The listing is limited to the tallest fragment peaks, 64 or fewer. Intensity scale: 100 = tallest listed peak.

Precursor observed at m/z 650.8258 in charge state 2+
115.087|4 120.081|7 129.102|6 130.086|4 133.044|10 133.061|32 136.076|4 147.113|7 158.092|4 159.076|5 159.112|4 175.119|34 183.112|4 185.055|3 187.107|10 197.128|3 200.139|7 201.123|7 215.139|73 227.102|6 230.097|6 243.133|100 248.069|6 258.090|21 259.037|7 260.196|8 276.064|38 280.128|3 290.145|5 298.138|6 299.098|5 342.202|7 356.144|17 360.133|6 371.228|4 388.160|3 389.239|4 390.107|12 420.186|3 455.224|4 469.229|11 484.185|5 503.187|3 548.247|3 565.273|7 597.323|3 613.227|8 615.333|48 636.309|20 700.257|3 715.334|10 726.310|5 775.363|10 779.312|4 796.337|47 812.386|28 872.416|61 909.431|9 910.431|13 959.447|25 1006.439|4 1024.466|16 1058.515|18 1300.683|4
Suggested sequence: IEVSPC[+57.0215]PEELK (confidence 99%)
Mods: carbamidomethylation on C6 | Molecular formula: C56H93N13O20S | Theoretical neutral mass: 1299.6381 Da | Precursor mass error: -0.8 ppm | Measured neutral mass: 1299.637 Da | Residues whose order the peaks leave open: I1-E2, P7-E8
Fragment ions:
129.10	y1-H2O
130.09	y1-NH3
133.04	immonium C(cam)
147.11	y1
159.11	int VS-CO
187.11	int VS
215.14	a2
227.10	int PE
230.10	int PC[+57.0215]-CO
243.13	b2
258.09	int PC[+57.0215]
260.20	y2
342.20	b3
356.14	int PEE
371.23	y3-H2O
389.24	y3
469.23	int PEEL
484.19	int PC[+57.0215]PE
597.32	y5-H2O
613.23	int PC[+57.0215]PEE
615.33	y5
726.31	int PC[+57.0215]PEEL
775.36	y6
872.42	y7
959.45	y8
1058.52	y9

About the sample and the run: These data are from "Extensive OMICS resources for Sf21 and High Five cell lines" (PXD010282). The study covers Spodoptera frugiperda and Trichoplusia ni. Conditions of this sample: strain: Sf21; material: cells; extract: tryptic peptides, high pH reversed-phase prefractionated; method: MaxQuant Andromeda peak list, HCD FTMS. Protease for the digest: trypsin. These are deconvoluted peaks, so an ion of higher charge, the precursor included, can appear at its 1+ m/z.